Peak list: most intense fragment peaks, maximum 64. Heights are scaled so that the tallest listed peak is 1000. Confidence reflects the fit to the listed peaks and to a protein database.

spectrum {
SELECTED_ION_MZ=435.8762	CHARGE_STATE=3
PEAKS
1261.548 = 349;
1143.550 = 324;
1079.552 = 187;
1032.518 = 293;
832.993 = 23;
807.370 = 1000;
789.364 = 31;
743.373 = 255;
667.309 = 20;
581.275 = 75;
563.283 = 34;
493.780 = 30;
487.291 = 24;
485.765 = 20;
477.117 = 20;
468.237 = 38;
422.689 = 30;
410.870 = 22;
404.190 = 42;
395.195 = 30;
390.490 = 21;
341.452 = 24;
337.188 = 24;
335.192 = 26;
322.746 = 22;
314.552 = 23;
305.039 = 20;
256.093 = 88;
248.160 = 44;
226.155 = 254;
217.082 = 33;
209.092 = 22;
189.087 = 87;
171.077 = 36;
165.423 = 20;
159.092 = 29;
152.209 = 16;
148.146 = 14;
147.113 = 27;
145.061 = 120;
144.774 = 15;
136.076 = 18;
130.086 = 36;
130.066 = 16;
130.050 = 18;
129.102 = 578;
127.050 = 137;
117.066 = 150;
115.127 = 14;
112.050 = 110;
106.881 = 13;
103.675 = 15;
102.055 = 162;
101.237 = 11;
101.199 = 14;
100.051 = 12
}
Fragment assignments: y1 147.113 | y2 248.160 | y3 395.195 | y4 581.275 | y6 807.370 | y6(2+) 404.190 | y7(2+) 468.237 | y8 1032.518 | b2 145.061 | y1-18 129.102 | y1-17 130.086 | y6-64 743.373 | y6-18 789.364 | y9-18 1143.550 | b2-18 127.050 | b3-18 256.093 | a2 117.066 | int SE-28 189.087 | int SE 217.082 | int PK 226.155 | Imm-E 102.055 | Imm-W 159.092
Ranked matches:
- GSEPKPEWM[+15.9949]TK, probability 99%
Chemical formula: C57H88N14O19S
Precursor mass error: -0.2 ppm
Intensity explained: 75%
Bonds covered: 8 of 10
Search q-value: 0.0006
Precursor neutral mass: 1304.607 Da
Stretches of unproven order: G1-S2, P6-E7

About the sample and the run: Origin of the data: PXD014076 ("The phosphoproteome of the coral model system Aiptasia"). The sample derives from Exaiptasia diaphana. Conditions of this sample: material: whole anemones; extract: TiO2 phosphopeptide enrichment after high pH fractionation. The sample was digested using trypsin. Where isotope peaks gave a fragment's charge, it was converted to its singly charged m/z.